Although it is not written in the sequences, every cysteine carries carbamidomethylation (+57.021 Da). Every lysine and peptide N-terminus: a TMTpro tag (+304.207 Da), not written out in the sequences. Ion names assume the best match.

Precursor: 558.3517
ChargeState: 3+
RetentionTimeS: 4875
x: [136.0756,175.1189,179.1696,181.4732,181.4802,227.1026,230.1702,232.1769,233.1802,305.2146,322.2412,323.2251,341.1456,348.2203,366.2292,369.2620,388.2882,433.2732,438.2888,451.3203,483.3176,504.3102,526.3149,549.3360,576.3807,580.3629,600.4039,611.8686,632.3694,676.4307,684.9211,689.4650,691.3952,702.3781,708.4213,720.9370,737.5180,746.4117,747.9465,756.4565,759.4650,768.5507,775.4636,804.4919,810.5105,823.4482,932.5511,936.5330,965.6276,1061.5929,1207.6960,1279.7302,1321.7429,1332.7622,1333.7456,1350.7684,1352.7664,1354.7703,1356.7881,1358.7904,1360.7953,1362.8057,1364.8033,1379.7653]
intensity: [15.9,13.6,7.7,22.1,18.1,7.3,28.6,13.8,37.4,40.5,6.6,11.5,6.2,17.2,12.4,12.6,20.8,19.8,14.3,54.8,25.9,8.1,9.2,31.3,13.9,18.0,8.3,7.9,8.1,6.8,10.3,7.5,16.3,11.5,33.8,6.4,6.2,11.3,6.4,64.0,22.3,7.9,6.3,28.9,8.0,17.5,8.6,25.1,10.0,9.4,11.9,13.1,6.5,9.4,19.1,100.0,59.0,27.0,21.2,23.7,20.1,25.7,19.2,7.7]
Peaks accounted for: 305.2146 cleaved tag, 369.2620 b1++, 451.3203 y1+, 483.3176 b3++, 580.3629 y2+, 611.8686 b6++, 691.3952 y4-NH3+, 708.4213 y4+, 737.5180 b1+, 823.4482 y5+, 936.5330 y6+, 965.6276 b3+
Suggested sequence: KIDAGEK
Estimated probability: 95%
Alternative assignments: -
Mods: only the fixed ones
Chemical formula: C56[13C]21H132N12[15N]6O21
Theoretical neutral mass: 1672.0341 Da
Error: -0.5 ppm
Source protein: Zinc finger protein 506 (ZNF506, Q5JVG8)
Position in protein: 193-199
Measured neutral mass: 1672.033 Da
Residues whose order the peaks leave open: A4-G5

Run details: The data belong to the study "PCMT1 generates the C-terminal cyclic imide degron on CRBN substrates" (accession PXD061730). Species listed for the study: Homo sapiens and Mus musculus. Recorded for this sample: run type: fraction series; material: hippocampus; tmt channels: wild type and Crbn knockout mice (4 each); fraction: 10. Digestion was done with trypsin. The peptide ions were fragmented by HCD; the mass spectrometer was Orbitrap Eclipse.